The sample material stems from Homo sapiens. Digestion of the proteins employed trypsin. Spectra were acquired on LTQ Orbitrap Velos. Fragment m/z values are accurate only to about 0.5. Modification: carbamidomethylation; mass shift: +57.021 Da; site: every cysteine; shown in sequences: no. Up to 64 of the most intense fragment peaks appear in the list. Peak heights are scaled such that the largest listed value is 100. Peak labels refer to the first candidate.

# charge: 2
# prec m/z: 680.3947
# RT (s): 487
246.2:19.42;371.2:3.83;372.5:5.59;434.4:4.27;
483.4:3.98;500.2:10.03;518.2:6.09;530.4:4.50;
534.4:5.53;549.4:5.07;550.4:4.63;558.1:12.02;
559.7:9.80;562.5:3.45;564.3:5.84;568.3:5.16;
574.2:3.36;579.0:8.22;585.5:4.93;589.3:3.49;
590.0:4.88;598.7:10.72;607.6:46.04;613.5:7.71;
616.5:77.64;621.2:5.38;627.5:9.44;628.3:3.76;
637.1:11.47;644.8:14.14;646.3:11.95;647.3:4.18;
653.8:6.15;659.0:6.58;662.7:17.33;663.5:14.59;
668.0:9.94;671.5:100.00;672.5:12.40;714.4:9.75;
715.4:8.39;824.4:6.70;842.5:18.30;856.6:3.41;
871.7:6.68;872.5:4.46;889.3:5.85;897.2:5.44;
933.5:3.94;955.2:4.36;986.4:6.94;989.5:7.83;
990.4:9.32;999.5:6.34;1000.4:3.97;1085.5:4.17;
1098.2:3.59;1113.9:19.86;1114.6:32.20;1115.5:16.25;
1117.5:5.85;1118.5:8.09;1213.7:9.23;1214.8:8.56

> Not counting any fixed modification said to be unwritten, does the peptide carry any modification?
Negative.

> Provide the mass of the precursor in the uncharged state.
The expression (m/z − 1.00728) × 2 evaluates to 1358.775 Da.

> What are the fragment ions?
mz,ion
246.2,y2 +VK
714.4,y6
842.5,y8 +GA
989.5,y9 +F
616.5,y11^2+ +NK
371.2,b3 +KNK
518.2,b4 +F
646.3,b6 +GA
999.5,b9 +PQK
1114.6,b10 +D
1213.7,b11 +V
824.4,y8-18
500.2,b4-18
607.6,b11^2+ or y11-18^2+
671.5,parent-18^2+
647.3,b6 M+1
1000.4,b9 M+1
1115.5,b10 M+1
1214.8,b11 M+1

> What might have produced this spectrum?
- KNKFGAPQKDVK [high]

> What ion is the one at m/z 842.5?
m/z 842.5 = y8; the last 8 residues (GAPQKDVK), charge 1+.

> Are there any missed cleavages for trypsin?
Uncut after K1, K3 and K9; total 3.

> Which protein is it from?
Trifunctional enzyme subunit alpha, mitochondrial (HADHA, P40939), residues 351 to 362.